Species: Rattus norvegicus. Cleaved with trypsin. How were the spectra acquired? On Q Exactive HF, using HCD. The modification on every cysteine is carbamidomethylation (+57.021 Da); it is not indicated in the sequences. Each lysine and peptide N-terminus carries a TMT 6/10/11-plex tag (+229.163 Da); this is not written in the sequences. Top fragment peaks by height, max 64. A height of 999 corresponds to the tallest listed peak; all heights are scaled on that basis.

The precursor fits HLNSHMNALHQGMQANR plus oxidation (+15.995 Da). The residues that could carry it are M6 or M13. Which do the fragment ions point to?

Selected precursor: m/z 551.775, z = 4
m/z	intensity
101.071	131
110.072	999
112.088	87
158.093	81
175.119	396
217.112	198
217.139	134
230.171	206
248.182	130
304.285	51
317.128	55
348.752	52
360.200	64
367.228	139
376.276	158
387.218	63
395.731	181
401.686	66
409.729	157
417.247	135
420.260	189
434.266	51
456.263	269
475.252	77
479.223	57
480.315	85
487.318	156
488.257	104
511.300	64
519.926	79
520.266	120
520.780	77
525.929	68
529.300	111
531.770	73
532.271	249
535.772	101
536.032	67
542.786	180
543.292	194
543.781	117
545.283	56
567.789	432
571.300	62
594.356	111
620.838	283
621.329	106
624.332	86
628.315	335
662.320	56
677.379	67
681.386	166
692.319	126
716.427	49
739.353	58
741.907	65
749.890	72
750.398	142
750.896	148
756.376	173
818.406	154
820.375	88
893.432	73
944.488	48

Looking at b7++ at 532.271, b8++ at 567.789 and y6 at 692.319, the match is with M13, not with M6. Position of the modification: M13. Written out: HLNSHMNALHQGM[+15.9949]QANR.

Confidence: secure, 99%
Assigned peaks: 101.071 -> Q immonium; 110.072 -> H immonium; 112.088 -> R-NH3 immonium; 158.093 -> y1-NH3; 175.119 -> y1; 230.171 -> intact tag; 317.128 -> int(MNA); 360.200 -> y3; 367.228 -> b1; 409.729 -> b5++; 475.252 -> b6++; 479.223 -> y8++; 480.315 -> b2; 488.257 -> y4; 532.271 -> b7++; 535.772 -> y9++; 567.789 -> b8++; 571.300 -> y5-CH4SO; 594.356 -> b3; 624.332 -> b9++; 628.315 -> y6-CH4SO; 681.386 -> b4; 692.319 -> y6; 756.376 -> y7-CH4SO; 820.375 -> y7; 893.432 -> y8-CH4SO